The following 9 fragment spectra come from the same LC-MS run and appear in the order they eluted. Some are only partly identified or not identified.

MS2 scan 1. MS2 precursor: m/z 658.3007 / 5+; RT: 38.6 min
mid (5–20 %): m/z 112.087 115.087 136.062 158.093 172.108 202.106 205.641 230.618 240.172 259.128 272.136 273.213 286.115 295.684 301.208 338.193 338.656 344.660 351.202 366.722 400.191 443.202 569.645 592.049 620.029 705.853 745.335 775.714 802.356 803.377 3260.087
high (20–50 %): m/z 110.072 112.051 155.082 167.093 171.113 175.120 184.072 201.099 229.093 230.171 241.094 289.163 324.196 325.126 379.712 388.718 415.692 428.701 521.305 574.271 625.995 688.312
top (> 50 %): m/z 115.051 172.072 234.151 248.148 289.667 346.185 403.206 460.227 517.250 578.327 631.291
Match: [TMT6plex]-AHT[Phospho]PTPGIYM[Oxidation]GRPTHSGGGGGGGGGGGGGGGGGGGR (prob. 0.80); alternatively [TMT6plex]-AHTPT[Phospho]PGIYM[Oxidation]GRPTHSGGGGGGGGGGGGGGGGGGGR (prob. 0.10)
Protein's organism: Mus musculus
Neutral mass: 3286.467 Da
Interpreted peaks for the first candidate: y1 (175.120); y3 (289.163); y4 (346.185); y5 (403.206); y5(2+) (202.106); y6 (460.227); y6(2+) (230.618); y7 (517.250); y7(2+) (259.128); y8 (574.271); y9 (631.291); y10 (688.312); y10(2+) (344.660); y11 (745.335); y12 (802.356); b1 (301.208); y1-17 (158.093); y3-17 (272.136); y6-17 (443.202); b3-98 (521.305); b5-18(2+) (400.191); a1 (273.213); int GGG (172.072); int GGGG (229.093); immonium H (110.072); immonium R-17 (112.087); tag ion (230.171)

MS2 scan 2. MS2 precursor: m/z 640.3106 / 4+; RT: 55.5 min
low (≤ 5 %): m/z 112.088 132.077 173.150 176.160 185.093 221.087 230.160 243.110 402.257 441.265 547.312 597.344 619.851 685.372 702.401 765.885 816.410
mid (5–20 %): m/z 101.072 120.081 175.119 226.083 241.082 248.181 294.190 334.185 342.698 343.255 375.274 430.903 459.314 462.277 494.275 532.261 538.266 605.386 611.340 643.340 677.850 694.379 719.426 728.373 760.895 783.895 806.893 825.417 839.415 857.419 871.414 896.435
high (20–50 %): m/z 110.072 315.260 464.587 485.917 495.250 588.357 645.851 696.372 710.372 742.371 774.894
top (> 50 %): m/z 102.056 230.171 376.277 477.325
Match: [TMT6plex]-IM[Oxidation]GFHRPGSGS[Phospho]EEENQTK[TMT6plex] (prob. 0.90); alternatively [TMT6plex]-IM[Oxidation]GFHRPGS[Phospho]GSEEENQTK[TMT6plex] (prob. 0.05)
Calculated mass: 2557.2038 Da
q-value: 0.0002
Protein's organism: Mus musculus
Neutral mass: 2557.213 Da
Interpreted peaks for the first candidate: y1 (376.277); y2 (477.325); y3 (605.386); y4 (719.426); b1 (343.255); b3 (547.312); b4 (694.379); b6(2+) (494.275); b10(2+) (643.340); y2-18 (459.314); y2-18(2+) (230.160); y3-17 (588.357); y3-18(2+) (294.190); y4-17 (702.401); b11-98(2+) (677.850); b12-98(2+) (742.371); b13-98(2+) (806.893); b14-98(2+) (871.414); a1 (315.260); int NQ (243.110); immonium Q (101.072); immonium E (102.056); immonium H (110.072); immonium R-17 (112.088); immonium F (120.081); tag ion (230.171)

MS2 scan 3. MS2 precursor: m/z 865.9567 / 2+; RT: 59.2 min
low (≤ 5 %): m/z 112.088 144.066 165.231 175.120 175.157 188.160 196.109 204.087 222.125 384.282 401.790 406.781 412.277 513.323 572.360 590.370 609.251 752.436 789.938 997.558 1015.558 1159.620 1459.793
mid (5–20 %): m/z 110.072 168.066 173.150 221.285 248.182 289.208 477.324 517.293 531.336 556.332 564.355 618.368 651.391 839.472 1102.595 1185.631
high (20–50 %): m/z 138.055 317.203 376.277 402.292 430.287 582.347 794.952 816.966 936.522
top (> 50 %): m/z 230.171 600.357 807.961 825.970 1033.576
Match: [TMT6plex]-SITS[Phospho]PPSTSSTK[TMT6plex] (prob. 0.99)
Calculated mass: 1729.8905 Da
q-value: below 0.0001
Protein's organism: Mus musculus
Neutral mass: 1729.899 Da
Interpreted peaks: y1 (376.277); y2 (477.324); y3 (564.355); y4 (651.391); y5 (752.436); y6 (839.472); y7 (936.522); y8 (1033.576); y8(2+) (517.293); b1 (317.203); b2 (430.287); b3 (531.336); y8-18 (1015.558); y9-98 (1102.595); b2-18 (412.277); b3-18 (513.323); b4-98 (600.357); a1 (289.208); a2 (402.292); precursor-98(2+) (816.966); tag ion (230.171)

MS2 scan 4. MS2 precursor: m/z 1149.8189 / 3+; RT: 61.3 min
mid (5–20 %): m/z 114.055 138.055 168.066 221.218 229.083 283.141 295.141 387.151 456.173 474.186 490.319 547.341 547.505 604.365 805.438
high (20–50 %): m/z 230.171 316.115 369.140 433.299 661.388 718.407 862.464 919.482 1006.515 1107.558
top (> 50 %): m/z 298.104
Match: [Acetyl]-ADSASESDTDAAGGGPAAM[Oxidation]QSSC[Carbamidomethyl]SATSGGSGGGGGGK[TMT6plex] (prob. 0.90)
Calculated mass: 3446.4273 Da
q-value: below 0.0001
Protein's organism: Mus musculus
Neutral mass: 3446.435 Da
Interpreted peaks: y2 (433.299); y3 (490.319); y4 (547.341); y5 (604.365); y6 (661.388); y7 (718.407); y8 (805.438); y9 (862.464); y10 (919.482); y11 (1006.515); y12 (1107.558); b1 (114.055); b2 (229.083); b3 (316.115); b4 (387.151); b5 (474.186); b3-18 (298.104); b4-18 (369.140); b5-18 (456.173); int GGPA (283.141); tag ion (230.171)

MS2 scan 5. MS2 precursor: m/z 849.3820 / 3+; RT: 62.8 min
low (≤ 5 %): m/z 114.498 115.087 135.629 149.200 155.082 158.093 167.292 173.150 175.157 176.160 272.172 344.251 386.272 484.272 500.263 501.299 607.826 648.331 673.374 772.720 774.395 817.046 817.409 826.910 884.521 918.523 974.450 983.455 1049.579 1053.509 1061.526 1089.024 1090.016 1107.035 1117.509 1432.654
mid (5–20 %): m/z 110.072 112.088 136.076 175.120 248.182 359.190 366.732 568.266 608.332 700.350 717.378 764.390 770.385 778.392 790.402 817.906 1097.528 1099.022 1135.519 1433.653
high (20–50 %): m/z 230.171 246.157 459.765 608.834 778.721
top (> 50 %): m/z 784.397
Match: [TMT6plex]-RDTDAYS[Phospho]DLS[Phospho]DGEK[TMT6plex]EAR (prob. 0.99)
Calculated mass: 2545.1141 Da
Protein's organism: Mus musculus
Neutral mass: 2545.124 Da
Interpreted peaks: y1 (175.120); y2 (246.157); y4(2+) (366.732); y6 (918.523); y6(2+) (459.765); b1 (386.272); b2 (501.299); b4 (717.378); b4(2+) (359.190); y1-17 (158.093); y9-98(2+) (608.332); b2-17 (484.272); b4-17 (700.350); b8-98 (1135.519); b8-98(2+) (568.266); int GEK[TMT6plex]E (673.374); immonium R-17 (112.088); immonium Y (136.076); tag ion (230.171); y9-98(2+) 13C (608.834)

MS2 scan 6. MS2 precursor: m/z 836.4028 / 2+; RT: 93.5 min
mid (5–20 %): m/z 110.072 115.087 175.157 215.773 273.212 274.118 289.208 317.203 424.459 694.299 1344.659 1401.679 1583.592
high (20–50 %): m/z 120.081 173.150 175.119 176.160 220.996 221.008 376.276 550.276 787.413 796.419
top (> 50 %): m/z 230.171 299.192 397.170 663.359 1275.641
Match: [TMT6plex]-S[Phospho]PAEVTDIGFGNR (prob. 0.90)
Calculated mass: 1670.7868 Da
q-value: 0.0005
Protein's organism: Mus musculus
Neutral mass: 1670.791 Da
Interpreted peaks: y1 (175.119); y5 (550.276); y6 (663.359); y12 (1275.641); b1 (397.170); b4 (694.299); precursor-98(2+) (787.413); immonium F (120.081); tag ion (230.171)

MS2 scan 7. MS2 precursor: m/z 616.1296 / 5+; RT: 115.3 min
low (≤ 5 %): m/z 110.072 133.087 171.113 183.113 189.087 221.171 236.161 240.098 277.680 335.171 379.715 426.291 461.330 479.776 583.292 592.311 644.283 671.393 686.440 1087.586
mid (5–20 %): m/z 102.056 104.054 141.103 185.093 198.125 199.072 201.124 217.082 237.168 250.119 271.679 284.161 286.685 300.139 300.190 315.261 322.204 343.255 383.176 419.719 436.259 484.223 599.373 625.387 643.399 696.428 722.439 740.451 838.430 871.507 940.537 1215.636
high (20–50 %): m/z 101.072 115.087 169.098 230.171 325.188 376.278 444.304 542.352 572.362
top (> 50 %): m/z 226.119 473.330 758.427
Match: [TMT6plex]-LTQADISEQPAMTTVVPQVPTS[Phospho]PK[TMT6plex] (prob. 0.99)
Calculated mass: 3075.5969 Da
Protein's organism: Mus musculus
Neutral mass: 3075.612 Da
Interpreted peaks: y1 (376.278); y2 (473.330); y2(2+) (237.168); y5 (838.430); y5(2+) (419.719); b1 (343.255); b2 (444.304); b3 (572.362); b4 (643.399); b5 (758.427); b6 (871.507); b8 (1087.586); b9 (1215.636); y3-98 (542.352); y3-98(2+) (271.679); y4-98(2+) (322.204); y5-98 (740.451); b2-18 (426.291); b4-18 (625.387); b7-18 (940.537); a1 (315.261); int PA-28 (141.103); int PA (169.098); int IS-18 (183.113); int SE-28 (189.087); int QP-28 (198.125); int SE-18 (199.072); int IS (201.124); int SE (217.082); int QP (226.119); int PAM (300.139); int TVV (300.190); int VPQ (325.188); immonium Q (101.072); immonium E (102.056); immonium M (104.054); tag ion (230.171)

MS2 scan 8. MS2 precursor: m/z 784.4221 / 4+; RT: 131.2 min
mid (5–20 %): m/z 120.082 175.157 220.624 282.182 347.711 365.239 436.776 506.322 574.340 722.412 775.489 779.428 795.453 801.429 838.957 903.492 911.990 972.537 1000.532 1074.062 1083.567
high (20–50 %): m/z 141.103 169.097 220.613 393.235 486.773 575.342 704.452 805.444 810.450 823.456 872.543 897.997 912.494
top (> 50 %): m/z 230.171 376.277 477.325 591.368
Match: [TMT6plex]-YLS[Phospho]FTPPEK[TMT6plex]DGFPSGTPALNTK[TMT6plex] (prob. 0.80); alternatively [TMT6plex]-YLSFT[Phospho]PPEK[TMT6plex]DGFPSGTPALNTK[TMT6plex] (prob. 0.20)
Protein's organism: Mus musculus
Neutral mass: 3133.659 Da
Interpreted peaks for the first candidate: y1 (376.277); y2 (477.325); y3 (591.368); y4 (704.452); y5 (775.489); y6 (872.543); y6(2+) (436.776); b1 (393.235); b2 (506.322); b9(2+) (801.429); y3-17 (574.340); b3-98 (575.342); b4-98 (722.412); b5-98 (823.456); b12-98(2+) (911.990); a1 (365.239); int PA-28 (141.103); int PA (169.097); int PAL (282.182); immonium F (120.082); tag ion (230.171)

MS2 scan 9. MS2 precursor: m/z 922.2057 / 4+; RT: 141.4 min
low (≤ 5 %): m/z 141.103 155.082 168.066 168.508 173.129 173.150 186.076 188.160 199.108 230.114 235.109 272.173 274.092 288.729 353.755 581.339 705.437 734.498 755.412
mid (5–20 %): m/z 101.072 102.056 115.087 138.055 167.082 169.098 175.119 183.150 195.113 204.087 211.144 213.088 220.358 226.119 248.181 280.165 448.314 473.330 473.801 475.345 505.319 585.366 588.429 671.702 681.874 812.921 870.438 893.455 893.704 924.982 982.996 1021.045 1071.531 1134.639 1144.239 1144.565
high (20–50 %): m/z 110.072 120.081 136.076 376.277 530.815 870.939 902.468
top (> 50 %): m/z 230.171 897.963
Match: [TMT6plex]-FK[TMT6plex]GPGDTSNFDDYEEEEIRVS[Phospho]INEK[TMT6plex] (prob. 0.85)
Calculated mass: 3684.7805 Da
Protein's organism: Mus musculus
Neutral mass: 3684.794 Da
Interpreted peaks: y1 (376.277); y2 (505.319); b2 (734.498); b6(2+) (530.815); b7(2+) (581.339); b9(2+) (681.874); b10(2+) (755.412); b11(2+) (812.921); b12(2+) (870.438); y8-98(2+) (585.366); y13-98(2+) (924.982); immonium E (102.056); immonium F (120.081); immonium Y (136.076); tag ion (230.171); b12(2+) 13C (870.939)

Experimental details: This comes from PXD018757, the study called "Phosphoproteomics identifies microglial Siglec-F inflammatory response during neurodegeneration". The origin of the sample is Mus musculus. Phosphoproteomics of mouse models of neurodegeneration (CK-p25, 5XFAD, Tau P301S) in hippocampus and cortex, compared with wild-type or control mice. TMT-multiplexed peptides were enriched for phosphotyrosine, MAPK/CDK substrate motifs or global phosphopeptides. Proteins were proteolysed with trypsin. The fragments were produced by HCD.